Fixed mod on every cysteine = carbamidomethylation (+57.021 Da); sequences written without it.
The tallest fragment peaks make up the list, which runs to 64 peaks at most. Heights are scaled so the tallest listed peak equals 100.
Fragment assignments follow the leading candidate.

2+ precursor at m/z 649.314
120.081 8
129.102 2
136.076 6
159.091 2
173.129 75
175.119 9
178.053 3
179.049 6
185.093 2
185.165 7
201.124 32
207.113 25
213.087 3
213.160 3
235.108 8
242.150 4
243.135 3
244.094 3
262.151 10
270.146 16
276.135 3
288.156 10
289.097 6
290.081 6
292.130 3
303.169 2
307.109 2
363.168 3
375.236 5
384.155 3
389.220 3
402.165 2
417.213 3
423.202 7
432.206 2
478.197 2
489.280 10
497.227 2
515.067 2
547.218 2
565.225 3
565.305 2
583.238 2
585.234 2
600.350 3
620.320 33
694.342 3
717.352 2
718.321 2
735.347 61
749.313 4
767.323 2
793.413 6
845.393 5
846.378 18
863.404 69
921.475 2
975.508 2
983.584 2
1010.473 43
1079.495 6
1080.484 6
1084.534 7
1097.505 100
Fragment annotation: 175.119 -> y1+ +R, 262.151 -> y2+ +S, 375.236 -> y3+ +L, 489.280 -> y4+ +N, 620.320 -> y5+ +M, 735.347 -> y6+ +D, 863.404 -> y7+ +Q, 432.206 -> y7++, 1010.473 -> y8+ +F, 1097.505 -> y9+ +S, 201.124 -> b2+ +SL, 288.156 -> b3+ +S, 718.321 -> y6-NH3+, 845.393 -> y7-H2O+, 846.378 -> y7-NH3+, 423.202 -> y7-H2O++, 497.227 -> y8-NH3++, 1079.495 -> y9-H2O+, 1080.484 -> y9-NH3+, 270.146 -> b3-H2O+, 417.213 -> b4-H2O+, 173.129 -> a2+, 207.113 -> int SF-CO, 235.108 -> int SF, 244.094 -> int QD, 276.135 -> int FQ, 363.168 -> int SFQ, 478.197 -> int SFQD, 120.081 -> imm. F
Possible sequences:
- SLSFQDMNLSR (prob. 0.99)
Modified residues: none | Chemical formula: C54H88N16O19S | Theoretical neutral mass: 1296.6132 Da | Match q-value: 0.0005 | Source protein: Probable ATP-dependent RNA helicase DDX27 (Ddx27, Q921N6)

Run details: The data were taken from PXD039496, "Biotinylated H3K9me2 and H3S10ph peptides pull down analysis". Sampled organism(s): Mus musculus. Recorded for this sample: strain: EGFP-SSC cell line; material: spermatogonial stem cell lysate; time: 48 h differentiation co-culture; extract: biotin-streptavidin peptide pull-down, on-bead digest. Digestion protease: trypsin. MS used: Orbitrap Fusion Lumos. These are deconvoluted peaks, so an ion of higher charge, the precursor included, can appear at its 1+ m/z.